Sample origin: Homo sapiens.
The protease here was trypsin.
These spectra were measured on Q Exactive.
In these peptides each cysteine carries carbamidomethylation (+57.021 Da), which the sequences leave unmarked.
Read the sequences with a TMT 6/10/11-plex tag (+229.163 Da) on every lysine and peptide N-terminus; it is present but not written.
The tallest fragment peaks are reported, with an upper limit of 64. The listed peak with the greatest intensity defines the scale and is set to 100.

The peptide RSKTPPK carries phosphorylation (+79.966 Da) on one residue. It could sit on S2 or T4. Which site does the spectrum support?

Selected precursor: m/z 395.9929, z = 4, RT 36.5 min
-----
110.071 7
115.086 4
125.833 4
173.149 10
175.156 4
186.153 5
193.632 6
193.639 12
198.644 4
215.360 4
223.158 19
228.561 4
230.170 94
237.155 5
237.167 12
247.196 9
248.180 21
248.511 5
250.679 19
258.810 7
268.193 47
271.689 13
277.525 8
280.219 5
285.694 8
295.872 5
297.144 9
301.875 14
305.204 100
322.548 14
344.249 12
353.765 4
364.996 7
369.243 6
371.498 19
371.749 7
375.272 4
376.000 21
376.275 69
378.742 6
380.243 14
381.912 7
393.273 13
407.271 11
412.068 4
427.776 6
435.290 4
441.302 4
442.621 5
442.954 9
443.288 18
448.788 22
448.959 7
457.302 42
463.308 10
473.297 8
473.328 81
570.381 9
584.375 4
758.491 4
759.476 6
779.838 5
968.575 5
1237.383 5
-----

Modification at T4 explains b2^2 at 237.155, b3^3 at 277.525 and b2 at 473.297; modification at S2 does not. Site assignment: T4 (RSKT(ph)PPK).

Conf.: probable
Fragment matches: 376.28: y1 +K, 473.33: y2 +P, 237.17: y2^2, 570.38: y3 +P, 285.69: y3^2, 193.64: b1^2 +R, 473.30: b2 +S, 237.16: b2^2, 277.53: b3^3 +K, 407.27: b3-NH3^2, 457.30: b4-H3PO4^2, 371.50: parent-H3PO4^4, 230.17: whole tag, 371.75: parent-H3PO4^4 M+1